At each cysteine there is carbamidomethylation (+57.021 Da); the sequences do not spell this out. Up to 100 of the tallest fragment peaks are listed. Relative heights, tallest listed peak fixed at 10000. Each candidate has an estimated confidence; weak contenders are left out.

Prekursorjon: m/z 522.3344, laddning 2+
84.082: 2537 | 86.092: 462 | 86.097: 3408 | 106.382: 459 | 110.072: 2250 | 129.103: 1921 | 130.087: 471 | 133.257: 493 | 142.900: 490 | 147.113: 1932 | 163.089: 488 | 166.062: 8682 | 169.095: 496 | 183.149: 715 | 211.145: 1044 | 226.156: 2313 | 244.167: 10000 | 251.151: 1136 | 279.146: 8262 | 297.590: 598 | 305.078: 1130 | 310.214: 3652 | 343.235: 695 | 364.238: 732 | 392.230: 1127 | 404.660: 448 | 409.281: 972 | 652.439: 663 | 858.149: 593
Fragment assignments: 147.113 is y1 +K | 244.167 is y2 +P | 343.235 is y3 +V | 652.439 is y6 +PLV | 166.062 is b1 +[Formyl]-H | 279.146 is b2 +L | 392.230 is b3 +L | 129.103 is y1-H2O | 130.087 is y1-NH3 | 226.156 is y2-H2O | 251.151 is a2 | 364.238 is a3 | 183.149 is int. LP-CO | 211.145 is int. LP | 310.214 is int. PLV | 409.281 is int. PLVV | 84.082 is immonium K-NH3 | 86.097 is immonium L/I | 110.072 is immonium H
Peptide candidates:
#1 [Formyl]-HLLPLVVPK [90%]
Monoisotopic mass: 1042.6539 Da; Error: +0.3 ppm; From protein: Small ribosomal subunit protein bS18m (SMACR_02695, A0A8S8ZZX0); Organism: Sordaria macrospora; Precursor neutral mass: 1042.654 Da; Residues the ladder does not order: P4-V6

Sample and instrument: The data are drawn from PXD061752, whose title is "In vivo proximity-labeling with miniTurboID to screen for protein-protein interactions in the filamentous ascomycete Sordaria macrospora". Source species: Sordaria macrospora. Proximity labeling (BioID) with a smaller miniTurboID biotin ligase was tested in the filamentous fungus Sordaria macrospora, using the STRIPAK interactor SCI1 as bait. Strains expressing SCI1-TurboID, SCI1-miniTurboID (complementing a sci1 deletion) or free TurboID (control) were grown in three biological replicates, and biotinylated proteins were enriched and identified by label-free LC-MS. The sample: material: mycelium, biotin affinity-enriched proteins; medium: Biomalt maize medium. The proteins underwent trypsin digestion. Acquired on Q Exactive HF. Fragment peaks have been charge-reduced to 1+ wherever their charge could be determined.